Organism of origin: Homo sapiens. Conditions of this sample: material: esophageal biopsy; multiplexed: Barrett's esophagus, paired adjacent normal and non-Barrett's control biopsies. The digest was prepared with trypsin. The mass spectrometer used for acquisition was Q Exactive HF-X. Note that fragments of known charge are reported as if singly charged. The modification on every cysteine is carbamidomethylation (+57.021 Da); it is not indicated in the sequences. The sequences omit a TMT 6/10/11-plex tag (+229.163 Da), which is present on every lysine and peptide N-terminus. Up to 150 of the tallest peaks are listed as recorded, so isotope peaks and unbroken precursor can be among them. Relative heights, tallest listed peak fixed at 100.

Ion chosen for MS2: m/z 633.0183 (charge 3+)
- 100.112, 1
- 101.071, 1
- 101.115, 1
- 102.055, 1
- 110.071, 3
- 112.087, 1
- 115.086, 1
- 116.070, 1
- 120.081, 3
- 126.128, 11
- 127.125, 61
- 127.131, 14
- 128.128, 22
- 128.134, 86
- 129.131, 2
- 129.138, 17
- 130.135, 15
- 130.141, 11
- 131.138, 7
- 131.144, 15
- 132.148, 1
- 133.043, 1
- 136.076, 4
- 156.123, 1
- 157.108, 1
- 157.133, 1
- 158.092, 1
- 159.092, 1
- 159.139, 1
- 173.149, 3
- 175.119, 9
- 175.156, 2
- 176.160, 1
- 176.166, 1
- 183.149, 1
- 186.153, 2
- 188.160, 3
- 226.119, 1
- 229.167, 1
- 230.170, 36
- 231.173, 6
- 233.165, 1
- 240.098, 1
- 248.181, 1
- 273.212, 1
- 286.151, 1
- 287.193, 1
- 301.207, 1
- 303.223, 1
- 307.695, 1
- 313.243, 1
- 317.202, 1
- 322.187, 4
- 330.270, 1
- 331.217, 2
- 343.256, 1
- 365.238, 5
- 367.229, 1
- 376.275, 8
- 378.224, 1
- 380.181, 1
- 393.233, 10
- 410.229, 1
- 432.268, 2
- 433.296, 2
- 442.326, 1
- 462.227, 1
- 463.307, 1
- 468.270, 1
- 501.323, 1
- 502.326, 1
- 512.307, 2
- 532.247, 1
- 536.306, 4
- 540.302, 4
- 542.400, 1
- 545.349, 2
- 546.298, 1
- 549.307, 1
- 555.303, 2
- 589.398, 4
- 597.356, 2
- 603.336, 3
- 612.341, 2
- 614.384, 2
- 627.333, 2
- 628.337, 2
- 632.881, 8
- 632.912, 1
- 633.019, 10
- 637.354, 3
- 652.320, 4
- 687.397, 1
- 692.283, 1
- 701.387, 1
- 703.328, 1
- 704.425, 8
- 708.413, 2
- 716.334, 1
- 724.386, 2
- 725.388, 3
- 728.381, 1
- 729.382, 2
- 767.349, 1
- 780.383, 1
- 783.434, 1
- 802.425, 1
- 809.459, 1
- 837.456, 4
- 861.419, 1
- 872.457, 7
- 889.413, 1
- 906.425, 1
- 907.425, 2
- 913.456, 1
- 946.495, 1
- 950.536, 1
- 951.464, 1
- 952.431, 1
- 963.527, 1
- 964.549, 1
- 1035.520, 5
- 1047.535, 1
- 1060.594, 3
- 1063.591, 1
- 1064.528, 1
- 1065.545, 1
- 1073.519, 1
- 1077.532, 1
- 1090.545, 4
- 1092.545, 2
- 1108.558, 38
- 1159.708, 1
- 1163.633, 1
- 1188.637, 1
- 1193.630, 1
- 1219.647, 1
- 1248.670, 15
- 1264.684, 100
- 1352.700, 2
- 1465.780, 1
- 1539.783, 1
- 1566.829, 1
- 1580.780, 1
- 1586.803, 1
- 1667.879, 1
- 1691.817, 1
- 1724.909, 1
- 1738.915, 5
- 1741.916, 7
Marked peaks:
m/z 376.275: y1 +K
m/z 433.296: y2 +G
m/z 589.398: y3 +R
m/z 704.425: y4 +D
m/z 410.229: y5++ +D
m/z 1060.594: y7 +IQ
m/z 1352.700: y9 +YE
m/z 1465.780: y10 +I
m/z 1566.829: y11 +T
m/z 331.217: b1 +T
m/z 432.268: b2 +T
m/z 545.349: b3 +I
m/z 708.413: b4 +Y
m/z 837.456: b5 +E
m/z 950.536: b6 +I
m/z 1193.630: b8 +QD
m/z 687.397: y4-NH3
m/z 802.425: y5-NH3
m/z 724.386: y10-H2O++
m/z 303.223: a1
m/z 809.459: a5
m/z 633.019: parent+++
m/z 101.071: Q immonium
m/z 102.055: E immonium
m/z 112.087: R-NH3 immonium
m/z 136.076: Y immonium
m/z 230.170: whole tag
m/z 126.128: tag reporter
m/z 127.125: tag reporter
m/z 127.131: tag reporter
m/z 128.128: tag reporter
m/z 128.134: tag reporter
m/z 129.131: tag reporter
m/z 129.138: tag reporter
m/z 130.135: tag reporter
m/z 130.141: tag reporter
m/z 131.138: tag reporter
m/z 131.144: tag reporter
m/z 132.148: tag reporter isotope
m/z 231.173: whole tag isotope
Call: TTIYEIQDDRGK - strong
Monoisotopic mass: 1896.0358 Da
Precursor mass error: -1.5 ppm
Matched intensity: 53%
Backbone bonds with an ion: 11 of 11
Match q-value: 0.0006
Protein: Gamma-interferon-inducible protein 16 (IFI16, Q16666)
Residues: 331-342
Organism: Homo sapiens
Measured neutral mass: 1896.033 Da